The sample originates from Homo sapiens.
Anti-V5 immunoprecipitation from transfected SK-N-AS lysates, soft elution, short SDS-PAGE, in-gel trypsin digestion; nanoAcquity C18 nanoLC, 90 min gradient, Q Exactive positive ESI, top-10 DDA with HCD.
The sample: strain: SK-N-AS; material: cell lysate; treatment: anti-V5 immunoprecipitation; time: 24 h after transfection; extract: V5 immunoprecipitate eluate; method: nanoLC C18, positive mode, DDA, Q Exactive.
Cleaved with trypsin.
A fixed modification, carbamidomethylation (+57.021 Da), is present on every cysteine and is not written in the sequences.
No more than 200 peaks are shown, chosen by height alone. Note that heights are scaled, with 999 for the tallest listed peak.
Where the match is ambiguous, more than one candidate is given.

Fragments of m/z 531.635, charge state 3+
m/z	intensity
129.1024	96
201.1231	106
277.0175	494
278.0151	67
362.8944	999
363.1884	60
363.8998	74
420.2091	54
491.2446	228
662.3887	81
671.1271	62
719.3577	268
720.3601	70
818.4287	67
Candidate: LSGKLYLVDLAGSEK
Certainty: 0.99
PTMs: none | Chemical formula: C72H121N17O23 | Theoretical neutral mass: 1591.8821 Da | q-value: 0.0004 | Precursor neutral mass: 1591.883 Da | Order not shown by the fragments: L1-S2, G3-Y6, D9-L10, S13-K15
Marked peaks:
363.1884: y3
420.2091: y4
491.2446: y5
719.3577: y7
818.4287: y8
201.1231: b2
662.3887: b6
129.1024: y1-18
720.3601: y7 M+1